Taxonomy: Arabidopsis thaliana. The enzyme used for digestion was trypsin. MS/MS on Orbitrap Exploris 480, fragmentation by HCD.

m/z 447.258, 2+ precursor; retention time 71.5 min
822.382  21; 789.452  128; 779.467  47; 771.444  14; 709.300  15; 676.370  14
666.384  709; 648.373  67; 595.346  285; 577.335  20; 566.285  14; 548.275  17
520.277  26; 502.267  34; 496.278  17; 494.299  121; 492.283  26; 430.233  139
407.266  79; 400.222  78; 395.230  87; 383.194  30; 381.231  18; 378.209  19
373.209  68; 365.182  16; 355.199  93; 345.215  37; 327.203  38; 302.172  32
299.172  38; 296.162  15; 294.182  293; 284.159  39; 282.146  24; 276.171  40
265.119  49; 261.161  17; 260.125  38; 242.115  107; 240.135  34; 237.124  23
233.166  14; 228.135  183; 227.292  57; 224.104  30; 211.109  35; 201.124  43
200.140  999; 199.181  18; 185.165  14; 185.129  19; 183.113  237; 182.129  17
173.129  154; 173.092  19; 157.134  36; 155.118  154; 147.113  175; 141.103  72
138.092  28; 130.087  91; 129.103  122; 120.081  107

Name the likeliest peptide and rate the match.
NLATSLFK
Probability: 0.99

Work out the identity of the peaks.
imm(F) = 120.081, y1-H2O = 129.103, y1-NH3 = 130.087, y1 = 147.113, int LA-CO = 157.134, int AT = 173.092, int SL-CO = 173.129, int SL-H2O = 183.113, int LA = 185.129, a2 = 200.140, int SL = 201.124, b2-NH3 = 211.109, b2 = 228.135, int LF-CO = 233.166, int ATS-H2O = 242.115, int ATS = 260.125, int LF = 261.161, y2-H2O = 276.171, b3-NH3 = 282.146, int TSL-H2O = 284.159, y2 = 294.182, b3 = 299.172, int TSL = 302.172, int LATS = 373.209, y7-H2O(2+) = 381.231, b4-NH3 = 383.194, b4 = 400.222, y3 = 407.266, y4 = 494.299, y5-H2O = 577.335, y5 = 595.346, y6-H2O = 648.373, y6 = 666.384, y7 = 779.467